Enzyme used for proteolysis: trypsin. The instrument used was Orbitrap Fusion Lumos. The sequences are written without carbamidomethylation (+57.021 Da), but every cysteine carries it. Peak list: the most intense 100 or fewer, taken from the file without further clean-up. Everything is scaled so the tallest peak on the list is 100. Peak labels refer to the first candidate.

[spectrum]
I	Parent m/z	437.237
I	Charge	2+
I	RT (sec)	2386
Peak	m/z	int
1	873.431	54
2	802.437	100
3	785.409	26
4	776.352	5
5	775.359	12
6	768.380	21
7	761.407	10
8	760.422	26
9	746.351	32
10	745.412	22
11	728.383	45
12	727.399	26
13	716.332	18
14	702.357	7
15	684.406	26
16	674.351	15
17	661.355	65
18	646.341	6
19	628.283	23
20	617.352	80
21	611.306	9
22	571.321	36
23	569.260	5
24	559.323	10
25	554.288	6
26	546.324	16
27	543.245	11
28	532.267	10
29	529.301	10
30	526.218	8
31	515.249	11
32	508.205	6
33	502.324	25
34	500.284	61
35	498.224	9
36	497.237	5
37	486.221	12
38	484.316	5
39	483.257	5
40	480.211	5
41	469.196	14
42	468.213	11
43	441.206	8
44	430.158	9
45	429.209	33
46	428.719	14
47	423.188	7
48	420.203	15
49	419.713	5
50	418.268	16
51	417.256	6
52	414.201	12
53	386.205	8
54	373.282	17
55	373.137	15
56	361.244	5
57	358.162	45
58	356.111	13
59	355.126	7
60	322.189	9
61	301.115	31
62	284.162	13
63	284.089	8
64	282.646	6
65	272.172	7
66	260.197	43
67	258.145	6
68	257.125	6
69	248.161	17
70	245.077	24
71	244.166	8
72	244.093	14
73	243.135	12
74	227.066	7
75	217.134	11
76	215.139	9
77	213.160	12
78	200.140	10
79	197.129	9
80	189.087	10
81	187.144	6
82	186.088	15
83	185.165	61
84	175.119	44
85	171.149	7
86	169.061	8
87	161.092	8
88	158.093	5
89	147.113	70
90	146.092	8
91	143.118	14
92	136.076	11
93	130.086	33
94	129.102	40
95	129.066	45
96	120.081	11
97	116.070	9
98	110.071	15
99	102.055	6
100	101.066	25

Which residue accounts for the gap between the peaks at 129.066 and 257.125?
The step is 128.059; glutamine (Q) has residue mass 128.059 and matches it.

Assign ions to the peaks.
147.113 (y1), 260.197 (y2), 373.282 (y3), 502.324 (y4), 617.352 (y5), 745.412 (y6), 802.437 (y7), 129.066 (b2), 257.125 (b3), 129.102 (y1-H2O), 130.086 (y1-NH3), 484.316 (y4-H2O), 727.399 (y6-H2O), 728.383 (y6-NH3), 785.409 (y7-NH3), 355.126 (b4-NH3), 301.115 (int. GQD), 358.162 (int. DEL), 373.137 (int. QDE), 430.158 (int. GQDE), 486.221 (int. QDEL), 102.055 (Imm-E)

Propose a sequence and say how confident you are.
1. AGQDELIK, 99%

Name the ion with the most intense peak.
The peak at m/z 802.437 comes from y7, that is, the last 7 residues (GQDELIK), charge 1+.

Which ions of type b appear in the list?
b2 and b3.